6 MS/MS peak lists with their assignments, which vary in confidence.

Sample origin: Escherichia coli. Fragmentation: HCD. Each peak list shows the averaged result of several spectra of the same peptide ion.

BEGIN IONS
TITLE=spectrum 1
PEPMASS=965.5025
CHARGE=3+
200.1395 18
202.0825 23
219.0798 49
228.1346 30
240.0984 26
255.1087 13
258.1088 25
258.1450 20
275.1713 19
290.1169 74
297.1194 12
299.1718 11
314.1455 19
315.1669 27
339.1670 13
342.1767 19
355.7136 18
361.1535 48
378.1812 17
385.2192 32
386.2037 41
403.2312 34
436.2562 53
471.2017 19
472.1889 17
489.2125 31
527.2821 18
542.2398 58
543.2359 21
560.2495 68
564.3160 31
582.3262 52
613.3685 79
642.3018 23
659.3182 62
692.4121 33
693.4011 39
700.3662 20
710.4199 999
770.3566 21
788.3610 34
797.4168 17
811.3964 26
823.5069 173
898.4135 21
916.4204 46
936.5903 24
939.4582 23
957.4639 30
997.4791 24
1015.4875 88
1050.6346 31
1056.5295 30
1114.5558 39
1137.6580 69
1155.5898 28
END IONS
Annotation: 275.1713 -> y2 | 403.2312 -> y3 | 613.3685 -> y5 | 710.4199 -> y6 | 355.7136 -> y6++ | 823.5069 -> y7 | 936.5903 -> y8 | 219.0798 -> b2 | 290.1169 -> b3 | 361.1535 -> b4 | 489.2125 -> b5 | 560.2495 -> b6 | 659.3182 -> b7 | 788.3610 -> b8 | 916.4204 -> b9 | 1015.4875 -> b10 | 1114.5558 -> b11 | 258.1450 -> y2-NH3 | 385.2192 -> y3-H2O | 386.2037 -> y3-NH3 | 471.2017 -> b5-H2O | 472.1889 -> b5-NH3 | 542.2398 -> b6-H2O | 770.3566 -> b8-H2O | 898.4135 -> b9-H2O | 997.4791 -> b10-H2O | 200.1395 -> int. QV-CO | 228.1346 -> int. QV | 240.0984 -> int. EQ-H2O | 258.1088 -> int. EQ | 299.1718 -> int. QAV | 314.1455 -> int. QGQ | 342.1767 -> int. AAQA | 436.2562 -> int. PPLQ | 564.3160 -> int. PPLQQ | 543.2359 -> b6-H2O isotope
Match: SMAAQAVEQVVEQGQSLSN(+0.98)ILPPLQQK
Probability correct: 50%
Other possibilities: SMAAQAVEQVVEQGQ(+0.98)SLSNILPPLQQK (25%); SMAAQAVEQVVEQ(+0.98)GQSLSNILPPLQQK (20%)
Too few site-determining ions to place the modification firmly.
From protein: Ribosomal RNA small subunit methyltransferase B (rsmB, P36929) | Protein positions: 9-35 | Species: Escherichia coli

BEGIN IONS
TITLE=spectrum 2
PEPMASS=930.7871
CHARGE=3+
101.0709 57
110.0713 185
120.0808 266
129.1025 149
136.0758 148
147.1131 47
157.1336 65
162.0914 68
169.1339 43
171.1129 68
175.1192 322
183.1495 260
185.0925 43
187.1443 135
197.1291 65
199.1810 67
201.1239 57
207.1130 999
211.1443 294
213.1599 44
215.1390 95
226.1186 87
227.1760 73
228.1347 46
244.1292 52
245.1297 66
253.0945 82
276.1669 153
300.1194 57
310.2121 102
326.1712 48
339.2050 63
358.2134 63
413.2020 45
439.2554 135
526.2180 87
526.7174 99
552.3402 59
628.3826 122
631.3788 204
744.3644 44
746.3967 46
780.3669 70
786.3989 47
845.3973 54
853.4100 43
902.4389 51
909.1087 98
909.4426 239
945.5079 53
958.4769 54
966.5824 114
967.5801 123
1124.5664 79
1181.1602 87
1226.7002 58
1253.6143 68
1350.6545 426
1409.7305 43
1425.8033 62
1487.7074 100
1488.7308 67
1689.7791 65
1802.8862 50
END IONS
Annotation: 175.1192 -> y1 | 276.1669 -> y2 | 631.3788 -> y5 | 1124.5664 -> y9 | 1253.6143 -> y10 | 1350.6545 -> y11 | 1487.7074 -> y12 | 744.3644 -> y12++ | 1689.7791 -> y14 | 845.3973 -> y14++ | 1802.8862 -> y15 | 958.4769 -> y16++ | 207.1130 -> a2 | 183.1495 -> int. PL-CO | 199.1810 -> int. LL-CO | 201.1239 -> int. LS | 211.1443 -> int. PL | 213.1599 -> int. LV | 227.1760 -> int. LL | 253.0945 -> int. DH | 300.1194 -> int. SDP | 310.2121 -> int. PLV | 326.1712 -> int. DPL | 413.2020 -> int. SDPL | 439.2554 -> int. PLVE | 552.3402 -> int. PLVEL | 101.0709 -> Q immonium | 110.0713 -> H immonium | 120.0808 -> F immonium | 136.0758 -> Y immonium | 1488.7308 -> y12 isotope
Match: SFSDPLVELLSDHPESQYDLLETR
Probability correct: 99%
Other possibilities: none
Bond coverage: 10 of 23 | From protein: Pyruvate dehydrogenase complex repressor (pdhR, P0ACL9) | Protein positions: 81-104 | Species: Escherichia coli | Order not shown by the fragments: S1-E8, S11-D12, S16-D19, L20-E22

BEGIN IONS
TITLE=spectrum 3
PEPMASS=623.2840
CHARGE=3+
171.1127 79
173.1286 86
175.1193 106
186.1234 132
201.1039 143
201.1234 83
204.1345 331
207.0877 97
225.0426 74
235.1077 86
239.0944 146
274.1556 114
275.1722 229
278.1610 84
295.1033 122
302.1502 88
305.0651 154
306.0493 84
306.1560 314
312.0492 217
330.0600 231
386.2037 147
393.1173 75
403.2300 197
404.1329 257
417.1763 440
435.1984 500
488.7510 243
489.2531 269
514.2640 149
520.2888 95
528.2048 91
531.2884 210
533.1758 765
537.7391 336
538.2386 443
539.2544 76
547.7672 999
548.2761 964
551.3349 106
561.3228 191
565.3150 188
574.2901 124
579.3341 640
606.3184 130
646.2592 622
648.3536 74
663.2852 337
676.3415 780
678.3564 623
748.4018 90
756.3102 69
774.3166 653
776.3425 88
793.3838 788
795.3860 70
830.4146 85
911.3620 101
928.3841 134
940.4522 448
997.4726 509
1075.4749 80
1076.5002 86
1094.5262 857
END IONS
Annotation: 204.1345 -> y2 | 275.1722 -> y3 | 403.2300 -> y4 | 531.2884 -> y5 | 678.3564 -> y6 | 793.3838 -> y7 | 940.4522 -> y8 | 997.4726 -> y9 | 1094.5262 -> y10 | 547.7672 -> y10++ | 305.0651 -> b2 | 404.1329 -> b3 | 533.1758 -> b4 | 646.2592 -> b5 | 774.3166 -> b6 | 928.3841 -> b8 | 538.2386 -> b9++ | 186.1234 -> y2-H2O | 386.2037 -> y4-NH3 | 514.2640 -> y5-NH3 | 539.2544 -> y10-NH3++ | 207.0877 -> b2-H3PO4 | 306.1560 -> b3-H3PO4 | 435.1984 -> b4-H3PO4 | 676.3415 -> b6-H3PO4 | 756.3102 -> b6-H2O | 830.4146 -> b8-H3PO4 | 911.3620 -> b8-NH3 | 302.1502 -> int. PGF | 417.1763 -> int. PGFD | 548.2761 -> y10++ isotope
Match: S(+79.97)HVELQPGFDFQQAGK
Probability correct: 99%
Other possibilities: none
Bond coverage: 13 of 15 | From protein: Arabinose 5-phosphate isomerase KdsD (kdsD, P45395) | Protein positions: 2-17 | Species: Escherichia coli | Order not shown by the fragments: S1-H2, G15-K16

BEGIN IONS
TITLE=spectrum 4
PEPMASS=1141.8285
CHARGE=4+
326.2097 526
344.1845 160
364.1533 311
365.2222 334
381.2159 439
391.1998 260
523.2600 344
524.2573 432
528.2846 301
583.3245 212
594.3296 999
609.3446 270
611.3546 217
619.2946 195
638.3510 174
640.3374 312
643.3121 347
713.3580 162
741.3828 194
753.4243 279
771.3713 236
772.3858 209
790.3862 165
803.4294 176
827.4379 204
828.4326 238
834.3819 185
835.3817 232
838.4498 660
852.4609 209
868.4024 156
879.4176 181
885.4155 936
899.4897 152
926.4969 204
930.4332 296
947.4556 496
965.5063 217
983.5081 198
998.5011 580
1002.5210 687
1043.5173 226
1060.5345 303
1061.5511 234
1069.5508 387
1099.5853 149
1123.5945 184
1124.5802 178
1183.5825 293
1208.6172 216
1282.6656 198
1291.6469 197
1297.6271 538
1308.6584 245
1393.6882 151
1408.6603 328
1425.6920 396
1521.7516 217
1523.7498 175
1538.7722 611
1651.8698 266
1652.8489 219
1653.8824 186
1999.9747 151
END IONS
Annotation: 381.2159 -> y3 | 528.2846 -> y4 | 643.3121 -> y5 | 771.3713 -> y6 | 885.4155 -> y7 | 998.5011 -> y8 | 1069.5508 -> y9 | 1183.5825 -> y10 | 1297.6271 -> y11 | 1425.6920 -> y12 | 1538.7722 -> y13 | 1651.8698 -> y14 | 364.1533 -> b3 | 947.4556 -> b9 | 1060.5345 -> b10 | 1308.6584 -> b12 | 868.4024 -> y7-NH3 | 1408.6603 -> y12-NH3 | 1521.7516 -> y13-NH3 | 930.4332 -> b9-NH3 | 1043.5173 -> b10-NH3 | 1291.6469 -> b12-NH3 | 391.1998 -> int. NYI | 640.3374 -> int. PQSDLV | 772.3858 -> y6 isotope | 1061.5511 -> b10 isotope | 1652.8489 -> y14 isotope
Match: SFELADNGIIFTPQSDLVILN(+0.98)YIANYIIQNNAINQDFFSK
Probability correct: 45%
Other possibilities: SFELADNGIIFTPQSDLVILNYIAN(+0.98)YIIQNNAINQDFFSK (40%)
Too few site-determining ions to place the modification firmly.
From protein: Periplasmic nitrate reductase (napA, P33937) | Protein positions: 249-288 | Species: Escherichia coli

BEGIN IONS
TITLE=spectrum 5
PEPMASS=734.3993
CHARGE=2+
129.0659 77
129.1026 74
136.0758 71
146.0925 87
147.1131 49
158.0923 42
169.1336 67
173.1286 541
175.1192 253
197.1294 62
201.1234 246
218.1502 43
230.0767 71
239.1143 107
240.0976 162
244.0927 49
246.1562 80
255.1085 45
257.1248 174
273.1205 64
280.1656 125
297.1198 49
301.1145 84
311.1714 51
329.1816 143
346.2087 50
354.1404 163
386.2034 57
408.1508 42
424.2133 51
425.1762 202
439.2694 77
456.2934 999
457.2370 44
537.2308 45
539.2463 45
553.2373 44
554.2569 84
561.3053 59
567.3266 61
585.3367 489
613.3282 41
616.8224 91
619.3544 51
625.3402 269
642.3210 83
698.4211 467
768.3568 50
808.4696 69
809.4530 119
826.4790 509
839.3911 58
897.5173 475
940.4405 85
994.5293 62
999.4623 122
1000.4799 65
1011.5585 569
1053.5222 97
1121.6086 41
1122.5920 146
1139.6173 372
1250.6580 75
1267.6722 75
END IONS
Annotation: 175.1192 -> y1 | 246.1562 -> y2 | 456.2934 -> y4 | 585.3367 -> y5 | 698.4211 -> y6 | 826.4790 -> y7 | 897.5173 -> y8 | 1011.5585 -> y9 | 1139.6173 -> y10 | 1267.6722 -> y11 | 201.1234 -> b2 | 329.1816 -> b3 | 457.2370 -> b4 | 642.3210 -> b6 | 158.0923 -> y1-NH3 | 439.2694 -> y4-NH3 | 567.3266 -> y5-H2O | 808.4696 -> y7-H2O | 809.4530 -> y7-NH3 | 1121.6086 -> y10-H2O | 1122.5920 -> y10-NH3 | 561.3053 -> y10-H2O++ | 1250.6580 -> y11-NH3 | 625.3402 -> y11-H2O++ | 311.1714 -> b3-H2O | 554.2569 -> b5-NH3 | 173.1286 -> a2 | 257.1248 -> int. QQ
Match: SLQQNAQIEPLAR
Probability correct: 99%
Other possibilities: none
Bond coverage: 10 of 12 | From protein: Cyclic di-GMP binding protein BcsE (bcsE, P37657) | Protein positions: 269-281 | Species: Escherichia coli | Order not shown by the fragments: S1-L2, P10-L11

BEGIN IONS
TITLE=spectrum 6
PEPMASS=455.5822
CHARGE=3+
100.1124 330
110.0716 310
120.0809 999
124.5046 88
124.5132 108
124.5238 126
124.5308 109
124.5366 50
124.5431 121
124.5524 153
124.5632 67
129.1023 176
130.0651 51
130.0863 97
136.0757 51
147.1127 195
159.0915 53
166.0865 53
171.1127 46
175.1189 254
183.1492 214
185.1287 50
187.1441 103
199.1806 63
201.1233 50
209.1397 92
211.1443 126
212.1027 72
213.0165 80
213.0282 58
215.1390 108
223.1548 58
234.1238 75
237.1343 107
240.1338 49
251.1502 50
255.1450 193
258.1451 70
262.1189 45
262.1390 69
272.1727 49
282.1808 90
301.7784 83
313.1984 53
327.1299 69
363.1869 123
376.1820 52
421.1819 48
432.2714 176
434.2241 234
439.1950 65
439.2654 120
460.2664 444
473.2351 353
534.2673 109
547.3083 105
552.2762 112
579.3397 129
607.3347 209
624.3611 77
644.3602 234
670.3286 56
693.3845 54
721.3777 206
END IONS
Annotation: 147.1127 -> y1 | 363.1869 -> y3 | 434.2241 -> y4 | 547.3083 -> y5 | 644.3602 -> y6 | 313.1984 -> b3 | 460.2664 -> b4 | 607.3347 -> b5 | 721.3777 -> b6 | 129.1023 -> y1-H2O | 130.0863 -> y1-NH3 | 258.1451 -> y2-H2O | 120.0809 -> b2-NH3++ | 432.2714 -> a4 | 579.3397 -> a5 | 693.3845 -> a6 | 282.1808 -> int. PIA
Match: RVGFFNPIASEK
Probability correct: 99%
Other possibilities: none
Bond coverage: 8 of 11 | From protein: Small ribosomal subunit protein bS16 (rpsP, P0A7T3) | Protein positions: 35-46 | Species: Escherichia coli | Order not shown by the fragments: R1-G3, S10-E11